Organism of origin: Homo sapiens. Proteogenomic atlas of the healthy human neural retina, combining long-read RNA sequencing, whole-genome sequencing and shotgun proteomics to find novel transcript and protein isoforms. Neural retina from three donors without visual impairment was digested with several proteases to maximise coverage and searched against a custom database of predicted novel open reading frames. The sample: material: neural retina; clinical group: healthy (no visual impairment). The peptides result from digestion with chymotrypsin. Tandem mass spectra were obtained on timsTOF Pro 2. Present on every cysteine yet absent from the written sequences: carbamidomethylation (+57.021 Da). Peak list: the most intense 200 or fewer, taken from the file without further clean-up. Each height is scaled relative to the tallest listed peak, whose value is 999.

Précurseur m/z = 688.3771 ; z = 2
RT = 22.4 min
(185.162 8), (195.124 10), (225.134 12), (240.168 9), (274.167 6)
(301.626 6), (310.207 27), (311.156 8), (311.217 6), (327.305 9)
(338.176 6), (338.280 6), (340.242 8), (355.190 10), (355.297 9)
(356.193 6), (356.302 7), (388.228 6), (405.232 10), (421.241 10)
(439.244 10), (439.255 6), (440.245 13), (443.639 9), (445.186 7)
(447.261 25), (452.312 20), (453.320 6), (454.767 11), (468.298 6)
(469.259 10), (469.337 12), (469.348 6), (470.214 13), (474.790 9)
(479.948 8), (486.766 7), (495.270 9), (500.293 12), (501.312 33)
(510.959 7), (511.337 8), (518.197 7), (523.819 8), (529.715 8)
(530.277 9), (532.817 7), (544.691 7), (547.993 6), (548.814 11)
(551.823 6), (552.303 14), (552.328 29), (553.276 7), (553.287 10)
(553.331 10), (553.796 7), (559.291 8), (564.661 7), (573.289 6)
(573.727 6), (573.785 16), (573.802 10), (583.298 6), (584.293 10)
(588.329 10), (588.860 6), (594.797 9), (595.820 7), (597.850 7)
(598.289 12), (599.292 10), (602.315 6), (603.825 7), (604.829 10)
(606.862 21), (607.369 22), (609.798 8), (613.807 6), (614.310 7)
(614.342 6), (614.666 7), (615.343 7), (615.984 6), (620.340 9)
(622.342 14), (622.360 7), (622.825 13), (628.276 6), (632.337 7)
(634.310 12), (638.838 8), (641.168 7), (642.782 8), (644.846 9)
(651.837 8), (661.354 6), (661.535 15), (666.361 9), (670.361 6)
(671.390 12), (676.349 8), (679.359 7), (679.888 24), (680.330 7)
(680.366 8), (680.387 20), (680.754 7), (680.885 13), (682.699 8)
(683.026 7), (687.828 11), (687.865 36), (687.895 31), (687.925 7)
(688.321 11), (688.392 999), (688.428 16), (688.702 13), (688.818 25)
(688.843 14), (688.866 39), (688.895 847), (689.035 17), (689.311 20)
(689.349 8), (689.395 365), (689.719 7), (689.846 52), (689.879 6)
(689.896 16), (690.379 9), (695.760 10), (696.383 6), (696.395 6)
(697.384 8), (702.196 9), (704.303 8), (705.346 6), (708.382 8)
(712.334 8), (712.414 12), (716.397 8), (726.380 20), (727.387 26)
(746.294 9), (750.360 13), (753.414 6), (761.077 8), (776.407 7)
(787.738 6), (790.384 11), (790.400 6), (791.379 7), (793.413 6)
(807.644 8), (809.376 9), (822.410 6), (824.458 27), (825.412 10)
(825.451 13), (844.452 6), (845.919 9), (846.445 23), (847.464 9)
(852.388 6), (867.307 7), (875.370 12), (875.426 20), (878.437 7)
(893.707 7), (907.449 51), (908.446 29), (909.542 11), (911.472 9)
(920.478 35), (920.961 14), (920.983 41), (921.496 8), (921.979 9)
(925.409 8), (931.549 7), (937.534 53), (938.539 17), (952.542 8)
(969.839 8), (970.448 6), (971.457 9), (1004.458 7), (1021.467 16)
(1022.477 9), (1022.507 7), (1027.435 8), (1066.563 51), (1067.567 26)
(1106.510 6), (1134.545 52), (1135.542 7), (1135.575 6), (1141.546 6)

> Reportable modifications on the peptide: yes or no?
No modification to report.

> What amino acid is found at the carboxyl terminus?
Tyrosine [Y].

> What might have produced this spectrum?
KILNPEEIEKY
Confidence in the match: 99%

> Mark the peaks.
| m/z | ion |
|---|---|
| 469.259 | b8^2 |
| 552.303 | y4 |
| 559.291 | y9-NH3^2 |
| 597.850 | b10^2 |
| 615.343 | y10-H2O^2 |
| 679.359 | parent-H2O^2 |
| 679.888 | parent-NH3^2 |
| 680.387 | parent-NH3^2 M+1 |
| 680.885 | parent-NH3^2 M+2 |
| 824.458 | b7 |
| 825.451 | b7 M+1 |
| 907.449 | y7 |
| 908.446 | y7 M+1 |
| 909.542 | a8 |
| 920.478 | b8-NH3 |
| 921.496 | b8-NH3 M+1 |
| 937.534 | b8 |
| 938.539 | b8 M+1 |
| 1004.458 | y8-NH3 |
| 1021.467 | y8 |
| 1022.477 | y8 M+1 |
| 1066.563 | b9 |
| 1067.567 | b9 M+1 |
| 1134.545 | y9 |
| 1135.542 | y9 M+1 |

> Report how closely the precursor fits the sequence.
Since the calculated m/z is 688.3770, the error works out to +0.1 ppm.

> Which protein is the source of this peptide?
Proteasome subunit alpha type-7 (PSMA7, O14818), residues 218 to 228.

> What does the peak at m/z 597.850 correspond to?
m/z 597.850 = b10^2; the first 10 residues (KILNPEEIEK), charge 2+.

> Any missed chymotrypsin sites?
The missed-cleavage count is 1, with no cut after L3.